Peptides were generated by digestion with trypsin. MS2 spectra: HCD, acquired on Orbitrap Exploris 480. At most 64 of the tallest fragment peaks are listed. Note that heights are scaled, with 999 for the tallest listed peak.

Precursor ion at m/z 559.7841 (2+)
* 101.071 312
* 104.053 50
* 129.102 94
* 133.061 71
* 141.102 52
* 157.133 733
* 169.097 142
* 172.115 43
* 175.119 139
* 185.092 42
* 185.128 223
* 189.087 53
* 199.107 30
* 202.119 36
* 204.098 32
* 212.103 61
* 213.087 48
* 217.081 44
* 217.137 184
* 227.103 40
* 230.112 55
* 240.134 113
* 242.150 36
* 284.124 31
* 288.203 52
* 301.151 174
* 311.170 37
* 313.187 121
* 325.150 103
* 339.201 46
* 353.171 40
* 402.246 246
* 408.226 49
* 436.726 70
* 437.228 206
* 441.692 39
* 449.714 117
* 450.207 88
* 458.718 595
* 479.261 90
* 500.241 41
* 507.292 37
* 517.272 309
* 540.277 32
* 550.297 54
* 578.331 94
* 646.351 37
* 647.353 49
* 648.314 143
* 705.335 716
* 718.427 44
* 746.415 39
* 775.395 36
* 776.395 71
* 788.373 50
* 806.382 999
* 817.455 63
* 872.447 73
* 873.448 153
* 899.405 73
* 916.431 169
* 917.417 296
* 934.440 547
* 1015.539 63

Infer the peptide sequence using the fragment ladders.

The precursor, m/z 559.7841 with charge state 2+, has neutral mass 1117.554 Da.

y series, read from the C-terminus, starting from water plus a proton (19.018):
y1 175.119: +156.101 = R
y2 288.203: +113.084 = L/I
y3 402.246: +114.043 = N
y4 517.272: +115.026 = D
y5 648.314: +131.042 = M
y6 705.335: +57.021 = G
y7 806.382: +101.047 = T
y8 934.440: +128.058 = Q
Mass difference, last y ion to MH+: 184.12 = a gap that could be A + L/I

b series, read from the N-terminus, starting from a proton (1.007):
b2 185.128: +184.121 = a gap that could be A + L/I
b3 313.187: +128.059 = Q

These steps get as far as <184.121>QTGMDNLR, leaving the gaps open. Mass does not tell L from I, so L stands for either.

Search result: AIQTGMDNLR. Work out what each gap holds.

184.121 Da is AI, whose residues add up to 184.121.
Peptide mass: 1117.555 Da (calculated).

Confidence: 0.99
Assigned peaks: imm Q (101.071); imm M (104.053); a2 (157.133); y1 (175.119); b2 (185.128); internal QT-CO (202.119); internal QT-H2O (212.103); internal QT (230.112); internal IQ (242.150); y2 (288.203); b3 (313.187); y6++ (353.171); y3 (402.246); y8-H2O++ (458.718); y4-NH3 (500.241); y4 (517.272); y5 (648.314); y6 (705.335); y7-H2O (788.373); y7 (806.382); y8-H2O (916.431); y8-NH3 (917.417); y8 (934.440)
Probable second peptide in the scan: APAVPAAPAAPAN/2 at m/z 559.30, with y1 (133.061); b2 (169.097); y2 (204.098); b3 (240.134); y3 (301.151); b4 (339.201); b6 (507.292); y6 (540.277); b7 (578.331); b9 (746.415); b10 (817.455)